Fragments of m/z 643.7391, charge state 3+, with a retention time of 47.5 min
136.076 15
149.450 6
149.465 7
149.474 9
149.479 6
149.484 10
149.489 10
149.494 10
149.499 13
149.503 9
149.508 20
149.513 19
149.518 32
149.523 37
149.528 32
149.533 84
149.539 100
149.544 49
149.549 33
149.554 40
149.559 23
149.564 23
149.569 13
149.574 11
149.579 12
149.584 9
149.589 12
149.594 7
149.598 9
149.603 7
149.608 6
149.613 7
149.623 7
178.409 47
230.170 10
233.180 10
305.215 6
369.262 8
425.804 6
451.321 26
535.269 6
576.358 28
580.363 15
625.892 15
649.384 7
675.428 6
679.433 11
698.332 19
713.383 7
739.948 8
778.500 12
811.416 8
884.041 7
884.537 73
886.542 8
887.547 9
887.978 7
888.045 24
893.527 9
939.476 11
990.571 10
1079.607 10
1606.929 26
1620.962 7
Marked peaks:
y1: 451.321
y2: 580.363
y3: 679.433
y4: 778.500
y5: 893.527
y6: 1079.607
b1 2+: 369.262
b2 2+: 425.804
b4 2+: 576.358
b5 2+: 625.892
b6 2+: 675.428
b7 2+: 739.948
cleaved tag: 305.215
Top hit: (tmtpro)-K(tmtpro)IWDVVEK(tmtpro), high
Theoretical neutral mass: 1928.1917 Da
Precursor error: +2.0 ppm
Matched intensity: 14%
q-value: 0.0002
Precursor neutral mass: 1928.195 Da

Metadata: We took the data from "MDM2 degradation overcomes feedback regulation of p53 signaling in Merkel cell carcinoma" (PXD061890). The sample was obtained from Homo sapiens. Proteolytic enzyme: trypsin. The peptide ions were fragmented by HCD; the mass spectrometer was Orbitrap Fusion Lumos.